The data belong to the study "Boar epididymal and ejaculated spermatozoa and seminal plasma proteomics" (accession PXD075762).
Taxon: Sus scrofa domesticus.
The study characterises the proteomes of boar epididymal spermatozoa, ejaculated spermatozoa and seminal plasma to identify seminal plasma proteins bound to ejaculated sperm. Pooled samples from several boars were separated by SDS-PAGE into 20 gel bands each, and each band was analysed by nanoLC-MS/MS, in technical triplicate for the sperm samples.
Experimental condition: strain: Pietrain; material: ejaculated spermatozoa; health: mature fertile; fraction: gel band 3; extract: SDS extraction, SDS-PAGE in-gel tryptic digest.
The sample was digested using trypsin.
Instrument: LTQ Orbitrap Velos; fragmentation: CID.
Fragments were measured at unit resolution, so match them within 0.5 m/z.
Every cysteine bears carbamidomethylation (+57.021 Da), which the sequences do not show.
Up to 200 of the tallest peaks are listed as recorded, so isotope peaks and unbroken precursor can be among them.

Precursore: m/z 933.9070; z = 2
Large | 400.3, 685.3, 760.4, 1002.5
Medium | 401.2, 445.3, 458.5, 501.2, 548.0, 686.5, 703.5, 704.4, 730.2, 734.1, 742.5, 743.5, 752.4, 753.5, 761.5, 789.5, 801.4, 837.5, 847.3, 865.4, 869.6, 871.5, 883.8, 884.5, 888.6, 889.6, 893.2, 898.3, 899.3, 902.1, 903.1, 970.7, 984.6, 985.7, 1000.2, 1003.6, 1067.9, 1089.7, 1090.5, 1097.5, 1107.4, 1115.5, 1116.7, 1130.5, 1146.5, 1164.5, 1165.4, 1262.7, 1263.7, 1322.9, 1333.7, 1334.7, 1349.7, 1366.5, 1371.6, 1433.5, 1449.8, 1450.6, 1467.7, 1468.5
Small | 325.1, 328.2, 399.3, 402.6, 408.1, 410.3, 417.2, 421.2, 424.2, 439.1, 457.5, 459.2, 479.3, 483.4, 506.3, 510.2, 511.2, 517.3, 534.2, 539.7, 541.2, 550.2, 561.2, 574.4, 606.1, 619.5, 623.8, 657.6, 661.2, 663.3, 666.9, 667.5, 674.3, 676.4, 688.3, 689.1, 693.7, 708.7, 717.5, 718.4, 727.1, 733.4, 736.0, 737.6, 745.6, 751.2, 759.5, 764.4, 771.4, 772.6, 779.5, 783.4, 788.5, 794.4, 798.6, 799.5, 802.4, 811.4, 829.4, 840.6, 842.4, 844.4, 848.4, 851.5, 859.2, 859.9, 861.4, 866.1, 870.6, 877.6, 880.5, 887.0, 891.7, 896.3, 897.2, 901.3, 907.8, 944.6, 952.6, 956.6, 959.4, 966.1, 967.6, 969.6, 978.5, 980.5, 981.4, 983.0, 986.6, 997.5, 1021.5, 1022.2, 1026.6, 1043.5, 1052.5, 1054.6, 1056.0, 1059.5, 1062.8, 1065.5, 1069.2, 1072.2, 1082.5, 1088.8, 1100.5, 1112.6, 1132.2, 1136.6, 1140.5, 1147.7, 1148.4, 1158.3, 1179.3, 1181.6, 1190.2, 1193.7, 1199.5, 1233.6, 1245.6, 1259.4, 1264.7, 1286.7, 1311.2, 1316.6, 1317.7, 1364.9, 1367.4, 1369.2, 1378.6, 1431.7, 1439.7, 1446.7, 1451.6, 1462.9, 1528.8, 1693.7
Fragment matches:
400.3 y3+
401.2 y3+ isotope
483.4 y4-H2O+
506.3 a5+
534.2 b5+
685.3 y5-H2O+
686.5 y5-H2O+ isotope
703.5 y5+
704.4 y5+ isotope
742.5 y6-H2O+
752.4 b7+
760.4 y6+
761.5 y6+ isotope
865.4 b8+
871.5 y7-NH3+
888.6 y7+
889.6 y7+ isotope
984.6 y8-H2O+
1002.5 y8+
1003.6 y8+ isotope
1107.4 b10+
1146.5 b11-H2O+
1164.5 b11+
1165.4 b11+ isotope
1245.6 y10-NH3+
1262.7 y10+
1263.7 y10+ isotope
1333.7 y11+
1334.7 y11+ isotope
1366.5 b12+
1367.4 b12+ isotope
1449.8 b13-H2O+
1467.7 b13+
1468.5 b13+ isotope
Peptide: MDASEAM[+15.9949]INQGW[+15.9949]TPQR
Probability: 0.75
Other candidates: other (0.25)